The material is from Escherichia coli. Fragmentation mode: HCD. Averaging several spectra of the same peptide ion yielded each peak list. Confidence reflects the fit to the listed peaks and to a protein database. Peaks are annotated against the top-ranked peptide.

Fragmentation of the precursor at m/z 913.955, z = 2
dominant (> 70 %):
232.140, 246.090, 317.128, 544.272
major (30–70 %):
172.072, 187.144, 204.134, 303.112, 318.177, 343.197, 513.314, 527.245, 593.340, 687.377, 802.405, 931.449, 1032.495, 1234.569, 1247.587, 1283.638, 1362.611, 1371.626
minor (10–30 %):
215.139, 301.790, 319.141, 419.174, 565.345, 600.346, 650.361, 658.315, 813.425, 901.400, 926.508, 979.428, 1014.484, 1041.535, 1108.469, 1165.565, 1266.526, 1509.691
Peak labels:
y2 +GK 204.134
y3 +N 318.177
y5 +PE 544.272
y6 +N 658.315
y8 +DQ 901.400
y9 +I 1014.484
y11 +GY 1234.569
y12 +H 1371.626
b2 +TL 215.139
b3 +Q 343.197
b5 +LH 593.340
b6 +G 650.361
b7 +Y 813.425
b8 +I 926.508
b9 +D 1041.535
b11 +QN 1283.638
y5-17 527.245
a2 187.144
a5 565.345
internal-NG 172.072
ID: TLQLHGYIDQNPENGK 99%
Modified residues: none; Molecular formula: C79H123N23O27; Theoretical neutral mass: 1825.8959 Da; Intensity explained: 47%; Backbone bonds with an ion: 12 of 15; Organism: Escherichia coli; Order not fixed by the main ion series: T1-L2, P12-E13, G15-K16